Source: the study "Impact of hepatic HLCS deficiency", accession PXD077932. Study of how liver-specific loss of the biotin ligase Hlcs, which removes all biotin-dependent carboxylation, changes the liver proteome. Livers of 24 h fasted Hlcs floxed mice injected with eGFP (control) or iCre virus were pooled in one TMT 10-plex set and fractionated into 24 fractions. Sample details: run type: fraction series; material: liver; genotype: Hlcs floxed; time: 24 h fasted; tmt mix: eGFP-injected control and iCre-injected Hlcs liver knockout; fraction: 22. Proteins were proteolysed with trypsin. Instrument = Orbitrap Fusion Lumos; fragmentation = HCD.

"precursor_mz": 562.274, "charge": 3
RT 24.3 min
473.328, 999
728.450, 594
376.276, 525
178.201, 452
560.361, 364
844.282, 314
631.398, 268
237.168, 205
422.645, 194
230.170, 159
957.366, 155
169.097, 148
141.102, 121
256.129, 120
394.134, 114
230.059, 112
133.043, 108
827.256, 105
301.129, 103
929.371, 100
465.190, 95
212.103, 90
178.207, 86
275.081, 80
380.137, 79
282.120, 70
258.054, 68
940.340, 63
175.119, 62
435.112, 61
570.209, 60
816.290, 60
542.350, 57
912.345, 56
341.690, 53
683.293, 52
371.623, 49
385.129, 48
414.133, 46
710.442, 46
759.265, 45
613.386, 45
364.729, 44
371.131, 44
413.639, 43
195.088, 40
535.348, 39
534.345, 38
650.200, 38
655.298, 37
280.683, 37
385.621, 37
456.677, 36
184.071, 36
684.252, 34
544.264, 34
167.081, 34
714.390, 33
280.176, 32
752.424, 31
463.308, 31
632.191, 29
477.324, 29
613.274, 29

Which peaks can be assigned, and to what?
473.328 -> y2 | 728.450 -> y5 | 376.276 -> y1 | 560.361 -> y3 | 844.282 -> b7 | 631.398 -> y4 | 237.168 -> y2++ | 422.645 -> b7++ | 230.170 -> intact tag | 957.366 -> b8 | 169.097 -> internal PA | 141.102 -> internal PA-CO | 256.129 -> internal PAS | 394.134 -> b6++ | 133.043 -> a1 | 827.256 -> b7-NH3 | 929.371 -> a8 | 275.081 -> b2 | 282.120 -> internal SHG | 258.054 -> b2-NH3 | 940.340 -> b8-NH3 | 435.112 -> b3 | 816.290 -> a7 | 542.350 -> y3-H2O | 385.129 -> b6-H2O++ | 414.133 -> b7-NH3++ | 710.442 -> y5-H2O | 613.386 -> y4-H2O | 364.729 -> y5++ | 413.639 -> b7-H2O++ | 195.088 -> internal HG | 650.200 -> b5 | 280.683 -> y3++ | 385.621 -> b6-NH3++ | 632.191 -> b5-H2O

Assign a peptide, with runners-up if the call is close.
- C(cam)NC(cam)QSHGIPASPK(tmt) | near certain

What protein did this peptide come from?
Integrin beta-1 (Itgb1, P09055), residues 464 to 476.